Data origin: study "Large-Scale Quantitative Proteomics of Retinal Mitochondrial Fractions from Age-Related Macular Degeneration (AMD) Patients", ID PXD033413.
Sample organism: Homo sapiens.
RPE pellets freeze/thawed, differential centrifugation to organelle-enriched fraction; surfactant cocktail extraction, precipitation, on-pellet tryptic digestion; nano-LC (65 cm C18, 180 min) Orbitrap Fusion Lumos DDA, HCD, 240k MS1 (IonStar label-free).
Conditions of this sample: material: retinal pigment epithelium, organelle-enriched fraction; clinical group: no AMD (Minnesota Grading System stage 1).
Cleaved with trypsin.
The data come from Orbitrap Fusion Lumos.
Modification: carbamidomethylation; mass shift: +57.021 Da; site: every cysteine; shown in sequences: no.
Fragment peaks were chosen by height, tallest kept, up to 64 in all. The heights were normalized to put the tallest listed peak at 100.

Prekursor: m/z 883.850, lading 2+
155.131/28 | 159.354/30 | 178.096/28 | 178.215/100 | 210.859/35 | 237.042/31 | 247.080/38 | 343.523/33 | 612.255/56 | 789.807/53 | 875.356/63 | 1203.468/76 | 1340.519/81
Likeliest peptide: STHTHSCSAADCYNR
Posterior probability: 90%
Modified residues: only the fixed ones; Molecular formula: C68H103N25O27S2; Monoisotopic mass: 1765.6897 Da; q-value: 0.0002; Observed mass: 1765.685 Da; Order not fixed by the main ion series: S1-T2, H3-T4, S6-D11, C12-R15
Marked peaks: y4+ (612.255), y13++ (789.807), precursor-NH3++ (875.356), y10+ (1203.468), y11+ (1340.519)